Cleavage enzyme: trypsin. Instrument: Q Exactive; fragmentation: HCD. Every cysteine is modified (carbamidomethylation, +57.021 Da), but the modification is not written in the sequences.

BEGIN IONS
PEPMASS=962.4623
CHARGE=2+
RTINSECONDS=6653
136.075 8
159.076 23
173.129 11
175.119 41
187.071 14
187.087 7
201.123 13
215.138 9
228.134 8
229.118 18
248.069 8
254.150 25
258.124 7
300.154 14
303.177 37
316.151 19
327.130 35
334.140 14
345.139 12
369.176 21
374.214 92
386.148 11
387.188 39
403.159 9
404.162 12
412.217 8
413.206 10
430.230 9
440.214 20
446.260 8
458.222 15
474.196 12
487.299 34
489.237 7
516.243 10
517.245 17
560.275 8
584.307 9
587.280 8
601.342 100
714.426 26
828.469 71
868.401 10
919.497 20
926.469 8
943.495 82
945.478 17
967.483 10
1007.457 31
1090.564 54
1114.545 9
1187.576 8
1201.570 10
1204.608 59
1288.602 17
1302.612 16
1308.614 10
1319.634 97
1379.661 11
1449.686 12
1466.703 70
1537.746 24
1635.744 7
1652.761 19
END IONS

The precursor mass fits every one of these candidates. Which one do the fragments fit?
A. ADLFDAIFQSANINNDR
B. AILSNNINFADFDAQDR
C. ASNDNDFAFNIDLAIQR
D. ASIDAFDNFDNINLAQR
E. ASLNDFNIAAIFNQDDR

Selected: D, ASIDAFDNFDNINLAQR.

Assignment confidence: near certain
Ions assigned: [(175.119, "y1+"), (303.177, "y2+"), (374.214, "y3+"), (487.299, "y4+"), (601.342, "y5+"), (714.426, "y6+"), (828.469, "y7+"), (943.495, "y8+"), (1090.564, "y9+"), (1204.608, "y10+"), (1319.634, "y11+"), (1466.703, "y12+"), (1537.746, "y13+"), (1652.761, "y14+"), (159.076, "b2+"), (387.188, "b4+"), (458.222, "b5+"), (926.469, "y8-NH3+"), (1187.576, "y10-NH3+"), (1302.612, "y11-NH3+"), (1449.686, "y12-NH3+"), (1635.744, "y14-NH3+"), (254.150, "b3-H2O+"), (369.176, "b4-H2O+"), (440.214, "b5-H2O+"), (587.280, "b6-H2O+"), (430.230, "a5+"), (173.129, "internal-SI-CO"), (187.071, "internal-DA"), (201.123, "internal-SI"), (228.134, "internal-NI"), (229.118, "internal-ID"), (300.154, "internal-IDA"), (316.151, "internal-SID"), (334.140, "internal-DAF")]